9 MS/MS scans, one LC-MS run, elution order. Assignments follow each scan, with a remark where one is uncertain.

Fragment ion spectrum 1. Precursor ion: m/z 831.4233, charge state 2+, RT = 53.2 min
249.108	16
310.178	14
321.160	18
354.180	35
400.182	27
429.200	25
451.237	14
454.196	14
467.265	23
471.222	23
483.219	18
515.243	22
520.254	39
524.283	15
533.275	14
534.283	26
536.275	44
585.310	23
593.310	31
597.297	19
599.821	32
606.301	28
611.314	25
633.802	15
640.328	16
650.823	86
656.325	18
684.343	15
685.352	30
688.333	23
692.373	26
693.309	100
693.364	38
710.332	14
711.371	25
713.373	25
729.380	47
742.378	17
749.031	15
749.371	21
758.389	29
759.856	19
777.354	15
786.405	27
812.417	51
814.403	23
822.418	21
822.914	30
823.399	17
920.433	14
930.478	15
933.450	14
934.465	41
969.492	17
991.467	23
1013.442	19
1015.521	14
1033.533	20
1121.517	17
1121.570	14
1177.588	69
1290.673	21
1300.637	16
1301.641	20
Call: SPAGTTTLTPSSQALTE
Conf.: 0.75
Runners-up: none of these, probability 0.25
Marked peaks: 812.417 -> b9-H2O | 729.380 -> b8 | 711.371 -> b8-H2O | 515.243 -> b6 | 1301.641 -> b14 13C | 1300.637 -> b14 | 249.108 -> y2 | 933.450 -> y9

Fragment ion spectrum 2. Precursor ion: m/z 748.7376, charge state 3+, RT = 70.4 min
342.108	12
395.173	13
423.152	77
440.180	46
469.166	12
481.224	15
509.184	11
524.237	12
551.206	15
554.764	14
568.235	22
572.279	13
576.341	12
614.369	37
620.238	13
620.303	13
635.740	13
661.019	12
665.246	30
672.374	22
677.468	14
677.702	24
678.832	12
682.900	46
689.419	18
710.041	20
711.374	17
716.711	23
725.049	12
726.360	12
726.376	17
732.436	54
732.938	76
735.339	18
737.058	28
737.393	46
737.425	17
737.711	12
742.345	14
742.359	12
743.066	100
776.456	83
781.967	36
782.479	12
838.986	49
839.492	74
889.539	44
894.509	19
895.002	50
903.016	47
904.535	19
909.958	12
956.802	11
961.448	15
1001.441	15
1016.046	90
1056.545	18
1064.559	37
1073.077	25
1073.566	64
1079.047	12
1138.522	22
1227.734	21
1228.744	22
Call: VD[Dehydrated]QDQNVVHPQLLSLTSQLK
Conf.: 0.45
Runners-up: VDQD[Dehydrated]QNVVHPQLLSLTSQLK, probability 0.45
The fragments leave the site open.
Marked peaks (top candidate): 743.066 -> precursor-NH3^3 | 1016.046 -> y18-NH3^2 | 776.456 -> y7 | 423.152 -> b4-NH3 | 732.938 -> y13^2 13C | 839.492 -> y15^2 13C | 732.436 -> y13^2 | 838.986 -> y15^2 | 903.016 -> y16^2 | 440.180 -> b4 | 682.900 -> y12^2 | 889.539 -> y8 | 614.369 -> y11^2 | 1064.559 -> y19-NH3^2 | 781.967 -> y14^2 | 665.246 -> b6-NH3 | 1073.077 -> y19^2 | 568.235 -> b5 | 1228.744 -> y11 13C | 1227.734 -> y11 | 894.509 -> y16-NH3^2 | 689.419 -> y6 | 551.206 -> b5-NH3 | 576.341 -> y5 | 469.166 -> internal-D[Dehydrated]QDQ | 726.360 -> b13-NH3^2

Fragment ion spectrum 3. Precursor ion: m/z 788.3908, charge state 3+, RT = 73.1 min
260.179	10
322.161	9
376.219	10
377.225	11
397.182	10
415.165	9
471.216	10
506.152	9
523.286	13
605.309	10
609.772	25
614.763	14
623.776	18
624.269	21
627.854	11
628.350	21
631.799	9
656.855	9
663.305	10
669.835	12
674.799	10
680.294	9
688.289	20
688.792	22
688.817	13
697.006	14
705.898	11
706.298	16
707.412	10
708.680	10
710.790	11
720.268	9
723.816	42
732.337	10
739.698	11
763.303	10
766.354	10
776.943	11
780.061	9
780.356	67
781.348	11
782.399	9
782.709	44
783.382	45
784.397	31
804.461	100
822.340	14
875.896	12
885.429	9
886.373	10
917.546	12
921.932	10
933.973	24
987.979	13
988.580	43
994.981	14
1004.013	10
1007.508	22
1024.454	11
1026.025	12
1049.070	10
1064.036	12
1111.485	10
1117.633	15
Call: KGET[Dehydrated]FSC[Propionamide]M[Oxidation]VGHEALPLAFTQK
Conf.: 0.40
Runners-up: KGETFS[Dehydrated]C[Propionamide]M[Oxidation]VGHEALPLAFTQK, probability 0.30; KGE[Dehydrated]TFSC[Propionamide]M[Oxidation]VGHEALPLAFTQK, probability 0.20
The fragments leave the site open.
Marked peaks (top candidate): 804.461 -> y7 | 780.356 -> b14^2 | 782.709 -> precursor-NH3^3 | 988.580 -> y9 | 723.816 -> b13^2 | 688.792 -> b12^2 13C | 688.289 -> b12^2 | 623.776 -> b11^2 | 1117.633 -> y10 | 614.763 -> b11-H2O^2 | 523.286 -> y4 | 917.546 -> y8 | 627.854 -> y11^2 | 705.898 -> y13^2 | 707.412 -> y6 | 376.219 -> y3 | 885.429 -> b16^2 | 782.399 -> precursor-H2O^3

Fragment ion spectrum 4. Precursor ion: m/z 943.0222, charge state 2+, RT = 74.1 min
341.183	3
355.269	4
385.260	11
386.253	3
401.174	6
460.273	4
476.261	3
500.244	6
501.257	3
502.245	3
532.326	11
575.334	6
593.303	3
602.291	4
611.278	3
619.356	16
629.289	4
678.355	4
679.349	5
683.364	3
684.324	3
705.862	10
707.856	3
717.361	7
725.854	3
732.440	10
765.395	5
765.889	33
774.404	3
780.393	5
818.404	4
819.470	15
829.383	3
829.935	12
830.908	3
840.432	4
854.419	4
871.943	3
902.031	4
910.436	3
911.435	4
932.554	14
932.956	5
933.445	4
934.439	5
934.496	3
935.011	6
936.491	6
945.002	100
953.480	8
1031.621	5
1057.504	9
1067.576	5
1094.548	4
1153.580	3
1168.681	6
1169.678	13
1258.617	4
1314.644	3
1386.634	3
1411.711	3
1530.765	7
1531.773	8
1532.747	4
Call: IIKPC[Trioxidation]NHVLSLSFPIR
Conf.: 0.85
Runners-up: none of these, probability 0.15
Formula: C85H141N23O23S | Bonds covered: 10 of 15
Marked peaks: 765.889 -> y13^2 | 619.356 -> y5 | 819.470 -> y7 | 932.554 -> y8 | 829.935 -> y14^2 | 385.260 -> y3 | 532.326 -> y4 | 732.440 -> y6 | 1531.773 -> y13 13C | 953.480 -> b8 | 717.361 -> b6 | 1530.765 -> y13 | 1168.681 -> y10 | 1031.621 -> y9 | 355.269 -> b3 | 854.419 -> b7 | 934.496 -> precursor-NH3^2

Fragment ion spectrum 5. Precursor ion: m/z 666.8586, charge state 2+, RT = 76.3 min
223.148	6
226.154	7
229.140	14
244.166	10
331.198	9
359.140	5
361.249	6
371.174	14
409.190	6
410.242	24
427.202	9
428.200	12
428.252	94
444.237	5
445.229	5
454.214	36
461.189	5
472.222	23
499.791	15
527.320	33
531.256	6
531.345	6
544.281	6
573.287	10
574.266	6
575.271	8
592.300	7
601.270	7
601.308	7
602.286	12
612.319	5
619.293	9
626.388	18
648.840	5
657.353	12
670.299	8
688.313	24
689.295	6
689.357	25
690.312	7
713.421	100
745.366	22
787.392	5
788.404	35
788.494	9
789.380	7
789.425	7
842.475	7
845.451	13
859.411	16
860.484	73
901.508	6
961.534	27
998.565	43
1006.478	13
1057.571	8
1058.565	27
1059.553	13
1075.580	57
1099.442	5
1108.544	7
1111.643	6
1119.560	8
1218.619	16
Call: VILFNPLDAC[Propionamide]R selected as M+1
Conf.: 0.80
Runners-up: none of these, probability 0.20
Marked peaks: 745.366 -> y6 | 859.411 -> y7 | 1006.478 -> y8 | 657.353 -> precursor-H2O^2 | 1119.560 -> y9

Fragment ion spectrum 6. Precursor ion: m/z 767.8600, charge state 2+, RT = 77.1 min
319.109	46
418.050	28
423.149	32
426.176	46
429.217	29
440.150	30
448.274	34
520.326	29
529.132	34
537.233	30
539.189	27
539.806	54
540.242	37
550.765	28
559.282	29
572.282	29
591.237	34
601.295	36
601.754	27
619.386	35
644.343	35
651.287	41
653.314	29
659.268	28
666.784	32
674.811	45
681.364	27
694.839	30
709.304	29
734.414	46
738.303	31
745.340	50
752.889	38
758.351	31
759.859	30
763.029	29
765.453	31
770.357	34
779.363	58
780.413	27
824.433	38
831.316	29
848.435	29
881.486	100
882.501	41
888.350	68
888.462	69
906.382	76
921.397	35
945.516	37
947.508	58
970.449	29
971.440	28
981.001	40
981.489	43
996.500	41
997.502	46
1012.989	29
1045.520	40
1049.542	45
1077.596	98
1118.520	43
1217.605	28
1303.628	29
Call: C[Propionamide]GSGYDFDVFVVR
Conf.: 0.90
Formula: C69H99N17O21S | Bonds covered: 7 of 12
Marked peaks: 881.486 -> y7 | 319.109 -> b3 | 734.414 -> y6 | 997.502 -> y8 13C | 996.500 -> y8 | 619.386 -> y5 | 1303.628 -> y11 | 520.326 -> y4 | 539.189 -> b5

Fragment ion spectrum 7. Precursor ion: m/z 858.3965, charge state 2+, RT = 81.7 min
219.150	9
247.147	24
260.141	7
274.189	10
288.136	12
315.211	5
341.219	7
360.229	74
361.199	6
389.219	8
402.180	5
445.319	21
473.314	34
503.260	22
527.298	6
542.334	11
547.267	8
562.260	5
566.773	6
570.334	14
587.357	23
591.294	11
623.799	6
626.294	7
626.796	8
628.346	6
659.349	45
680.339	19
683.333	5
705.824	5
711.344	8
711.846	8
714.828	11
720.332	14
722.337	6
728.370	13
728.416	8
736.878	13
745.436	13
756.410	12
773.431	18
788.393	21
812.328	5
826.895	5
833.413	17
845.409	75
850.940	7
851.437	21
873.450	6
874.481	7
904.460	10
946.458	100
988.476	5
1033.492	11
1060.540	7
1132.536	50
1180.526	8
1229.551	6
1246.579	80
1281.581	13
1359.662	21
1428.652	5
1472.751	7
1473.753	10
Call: TWFTM[Oxidation]EALEETWR
Conf.: 0.90
Formula: C78H110N18O24S | Bonds covered: 9 of 12
Marked peaks: 833.413 -> y6 | 720.332 -> y5 | 1281.581 -> y10 | 288.136 -> b2 | 1033.492 -> y8 | 714.828 -> y11^2 | 591.294 -> y4 | 904.460 -> y7 | 1180.526 -> y9 | 260.141 -> a2 | 361.199 -> y2 | 1428.652 -> y11 | 812.328 -> b6 | 705.824 -> y11-H2O^2

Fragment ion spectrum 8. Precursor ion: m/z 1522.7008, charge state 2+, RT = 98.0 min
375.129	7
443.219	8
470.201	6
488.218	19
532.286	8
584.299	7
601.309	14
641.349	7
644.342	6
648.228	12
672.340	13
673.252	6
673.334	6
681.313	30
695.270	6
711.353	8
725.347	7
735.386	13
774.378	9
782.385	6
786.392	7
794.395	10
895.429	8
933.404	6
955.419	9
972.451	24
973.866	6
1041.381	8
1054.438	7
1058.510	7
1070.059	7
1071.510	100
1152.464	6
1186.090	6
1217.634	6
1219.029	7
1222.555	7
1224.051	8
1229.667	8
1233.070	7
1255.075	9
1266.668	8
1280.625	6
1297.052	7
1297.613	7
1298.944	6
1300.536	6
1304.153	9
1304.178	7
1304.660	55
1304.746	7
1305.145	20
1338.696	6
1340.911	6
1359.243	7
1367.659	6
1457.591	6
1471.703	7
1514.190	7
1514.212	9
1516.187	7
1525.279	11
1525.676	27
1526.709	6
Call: [Formyl]-MNTLLANGEVPGLFEGDEYATLMTQC[Propionamide]K
Conf.: 0.40
Runners-up: none of these, probability 0.60
Marked peaks: 1071.510 -> b10 | 681.313 -> y5 | 972.451 -> b9 | 488.218 -> b4 | 601.309 -> b5 | 672.340 -> b6 | 794.395 -> y6 | 955.419 -> b9-NH3 | 895.429 -> y7 | 375.129 -> b3 | 786.392 -> b7 | 1222.555 -> y22^2 | 1514.190 -> precursor-NH3^2 | 470.201 -> b4-H2O | 644.342 -> a6 | 1338.696 -> b13

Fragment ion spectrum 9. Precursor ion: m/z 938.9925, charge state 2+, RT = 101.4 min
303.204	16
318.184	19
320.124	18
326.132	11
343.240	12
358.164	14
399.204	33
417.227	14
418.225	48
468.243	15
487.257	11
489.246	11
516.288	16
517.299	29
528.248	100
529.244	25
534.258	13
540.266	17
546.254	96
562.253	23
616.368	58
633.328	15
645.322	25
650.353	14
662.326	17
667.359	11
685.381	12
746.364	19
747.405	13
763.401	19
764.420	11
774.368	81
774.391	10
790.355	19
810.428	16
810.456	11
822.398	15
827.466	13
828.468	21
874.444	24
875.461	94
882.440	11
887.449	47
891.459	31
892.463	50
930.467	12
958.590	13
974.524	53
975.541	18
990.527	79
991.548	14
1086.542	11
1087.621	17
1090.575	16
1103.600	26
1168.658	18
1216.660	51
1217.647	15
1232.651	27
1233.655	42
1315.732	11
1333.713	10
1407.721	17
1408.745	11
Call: LGFS[Formyl]EVELVQMVVDGVK
Conf.: 0.65
Runners-up: [Formyl]-LGFSEVELVQMVVDGVK, probability 0.20; none of these, probability 0.15
The fragments leave the site open.
Marked peaks (top candidate): 875.461 -> y8 | 616.368 -> y6 | 974.524 -> y9 | 1216.660 -> y11 | 418.225 -> y4 | 517.299 -> y5 | 562.253 -> b5 | 318.184 -> b3 | 790.355 -> b7 | 320.124 -> internal-GFS[Formyl] | 1087.621 -> y10 | 303.204 -> y3 | 534.258 -> a5 | 747.405 -> y7 | 930.467 -> precursor-NH3^2 | 1315.732 -> y12 | 882.440 -> y16^2

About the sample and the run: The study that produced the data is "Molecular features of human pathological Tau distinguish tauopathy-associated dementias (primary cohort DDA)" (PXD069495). Source species: Homo sapiens. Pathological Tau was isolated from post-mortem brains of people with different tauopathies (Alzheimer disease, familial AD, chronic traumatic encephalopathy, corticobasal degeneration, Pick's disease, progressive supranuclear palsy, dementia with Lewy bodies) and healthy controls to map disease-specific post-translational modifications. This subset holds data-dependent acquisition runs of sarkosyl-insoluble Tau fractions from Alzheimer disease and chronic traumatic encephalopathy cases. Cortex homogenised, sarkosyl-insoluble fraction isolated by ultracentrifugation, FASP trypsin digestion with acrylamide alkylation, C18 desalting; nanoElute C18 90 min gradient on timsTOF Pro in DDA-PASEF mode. The sample: material: cerebral cortex; clinical group: chronic traumatic encephalopathy; extract: sarkosyl-insoluble fraction. Protein digestion was performed with trypsin. Instrument of acquisition: timsTOF Pro.